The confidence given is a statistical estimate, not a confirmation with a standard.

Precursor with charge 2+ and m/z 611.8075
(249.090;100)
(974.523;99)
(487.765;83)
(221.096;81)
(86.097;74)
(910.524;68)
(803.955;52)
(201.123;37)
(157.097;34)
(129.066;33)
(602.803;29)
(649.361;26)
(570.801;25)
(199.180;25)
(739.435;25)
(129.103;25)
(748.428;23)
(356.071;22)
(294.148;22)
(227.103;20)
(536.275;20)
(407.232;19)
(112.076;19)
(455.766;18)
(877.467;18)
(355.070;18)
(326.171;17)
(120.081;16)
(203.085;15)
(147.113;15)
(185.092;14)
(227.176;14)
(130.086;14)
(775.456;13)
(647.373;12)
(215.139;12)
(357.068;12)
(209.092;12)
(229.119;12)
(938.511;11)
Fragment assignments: immonium L/I = 86.097; y1-H2O = 129.103; y1-NH3 = 130.086; y1 = 147.113; b2-CH4SO = 185.092; internal EV-CO = 201.123; internal PE-H2O = 209.092; a2 = 221.096; internal PE = 227.103; internal EV = 229.119; b2 = 249.090; y2 = 294.148; internal PEV = 326.171; y3 = 407.232; y8-CH4SO²⁺ = 455.766; y8²⁺ = 487.765; y4 = 536.275; parent-H2O²⁺ = 602.803; y5 = 649.361; y6 = 748.428; y7 = 877.467; y8-CH4SO = 910.524; y8 = 974.523
Top candidate: M[+15.9949]TPEVLELM[+15.9949]K, high, 99%
Chemical formula: C52H91N11O18S2; Mass error: +1.6 ppm; Intensity explained: 70%; Bonds covered: 8 of 9; Protein: Proteasome-associated protein ECM29 homolog (CG8858, Q9V677); Neutral mass: 1221.600 Da

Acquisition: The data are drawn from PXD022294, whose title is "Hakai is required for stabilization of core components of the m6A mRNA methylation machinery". Derived from Drosophila melanogaster. Experimental condition: strain: S2R+; material: cells; genotype: control knockdown (lacZ dsRNA). Protease: trypsin. Spectra were acquired by HCD fragmentation; the instrument was Q Exactive Plus.